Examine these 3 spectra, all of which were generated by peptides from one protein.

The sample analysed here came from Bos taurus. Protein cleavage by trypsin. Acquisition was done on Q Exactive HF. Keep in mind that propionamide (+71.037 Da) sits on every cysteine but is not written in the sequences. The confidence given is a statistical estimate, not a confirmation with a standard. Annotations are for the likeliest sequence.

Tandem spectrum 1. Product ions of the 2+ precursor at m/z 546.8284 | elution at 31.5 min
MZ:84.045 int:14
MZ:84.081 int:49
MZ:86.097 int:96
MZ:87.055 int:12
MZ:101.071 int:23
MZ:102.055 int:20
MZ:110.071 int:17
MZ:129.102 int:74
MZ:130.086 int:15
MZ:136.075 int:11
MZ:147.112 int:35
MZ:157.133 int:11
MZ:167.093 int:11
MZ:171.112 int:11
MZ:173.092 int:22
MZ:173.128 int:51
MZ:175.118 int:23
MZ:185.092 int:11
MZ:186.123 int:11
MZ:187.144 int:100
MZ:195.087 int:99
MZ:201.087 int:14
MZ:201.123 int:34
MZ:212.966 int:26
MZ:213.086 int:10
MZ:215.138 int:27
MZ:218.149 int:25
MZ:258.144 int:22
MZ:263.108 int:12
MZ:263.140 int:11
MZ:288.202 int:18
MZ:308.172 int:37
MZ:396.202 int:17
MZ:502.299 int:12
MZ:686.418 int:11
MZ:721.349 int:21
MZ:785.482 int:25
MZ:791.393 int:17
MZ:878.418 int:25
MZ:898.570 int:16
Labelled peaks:
84.045: immonium Q-NH3
84.081: immonium K-NH3
86.097: immonium L/I
87.055: immonium N
101.071: immonium Q
110.071: immonium H
129.102: y1-H2O
130.086: y1-NH3
147.112: y1
167.093: a2
195.087: b2
308.172: b3
502.299: y4
686.418: y6
785.482: y7
898.570: y8
Potential peptides:
1) GHIVALLQNK (high)

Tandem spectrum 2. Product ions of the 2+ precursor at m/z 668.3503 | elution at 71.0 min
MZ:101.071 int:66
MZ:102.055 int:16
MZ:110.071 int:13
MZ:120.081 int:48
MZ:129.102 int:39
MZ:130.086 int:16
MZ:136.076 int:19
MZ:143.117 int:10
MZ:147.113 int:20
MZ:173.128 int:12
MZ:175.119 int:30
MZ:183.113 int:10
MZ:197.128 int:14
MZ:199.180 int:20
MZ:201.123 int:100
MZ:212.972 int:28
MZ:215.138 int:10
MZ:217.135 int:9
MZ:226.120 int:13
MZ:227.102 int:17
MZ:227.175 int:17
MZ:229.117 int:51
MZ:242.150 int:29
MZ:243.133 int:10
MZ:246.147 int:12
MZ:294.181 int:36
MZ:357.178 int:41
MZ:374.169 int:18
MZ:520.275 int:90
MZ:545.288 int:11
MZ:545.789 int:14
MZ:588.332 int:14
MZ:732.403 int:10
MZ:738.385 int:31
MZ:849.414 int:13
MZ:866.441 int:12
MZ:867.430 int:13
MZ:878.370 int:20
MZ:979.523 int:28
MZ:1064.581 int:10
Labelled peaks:
101.071: immonium Q
102.055: immonium E
120.081: immonium F
129.102: y1-H2O
130.086: y1-NH3
147.113: y1
201.123: a2
227.102: int(PE)
229.117: b2
242.150: int(LQ)
294.181: y2
357.178: b3
374.169: int(FPE)
520.275: y4
545.288: y9-H2O 2+
545.789: y9-H2O 2+ iso1
738.385: y6
849.414: y7-NH3
866.441: y7
979.523: y8
Potential peptides:
1) DLQLQAFPEFK (high)

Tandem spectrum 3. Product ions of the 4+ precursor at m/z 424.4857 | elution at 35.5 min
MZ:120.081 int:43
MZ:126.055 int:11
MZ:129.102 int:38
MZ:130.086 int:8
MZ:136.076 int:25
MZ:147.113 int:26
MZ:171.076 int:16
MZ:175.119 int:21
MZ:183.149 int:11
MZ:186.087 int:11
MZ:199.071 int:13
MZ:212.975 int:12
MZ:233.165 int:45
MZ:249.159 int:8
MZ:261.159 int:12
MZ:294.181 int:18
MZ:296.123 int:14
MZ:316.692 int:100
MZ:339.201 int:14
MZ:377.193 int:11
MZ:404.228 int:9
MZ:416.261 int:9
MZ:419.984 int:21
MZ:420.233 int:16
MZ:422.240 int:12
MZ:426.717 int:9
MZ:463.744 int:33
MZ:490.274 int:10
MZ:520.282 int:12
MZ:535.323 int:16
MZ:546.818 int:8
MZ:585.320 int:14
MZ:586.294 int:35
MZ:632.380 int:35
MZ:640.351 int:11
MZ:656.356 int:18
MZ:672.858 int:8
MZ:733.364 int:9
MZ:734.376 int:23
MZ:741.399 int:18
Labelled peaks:
175.119: y1
416.261: y3
419.984: precursor-H2O 4+
420.233: precursor-NH3 4+
426.717: y7-NH3 2+
463.744: y8 2+
520.282: y9 2+
585.320: b5
640.351: y5
656.356: b6
741.399: y6
Potential peptides:
1) KLVEDALGQTSHQLR (high)

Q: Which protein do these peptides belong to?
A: Rho guanine nucleotide exchange factor 37 (ARHGEF37, F1MJ96).

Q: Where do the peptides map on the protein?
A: DLQLQAFPEFK (326-336), KLVEDALGQTSHQLR (458-472), GHIVALLQNK (529-538).

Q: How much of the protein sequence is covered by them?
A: Of the 670 residues in the protein, the peptides cover 36, or 5%.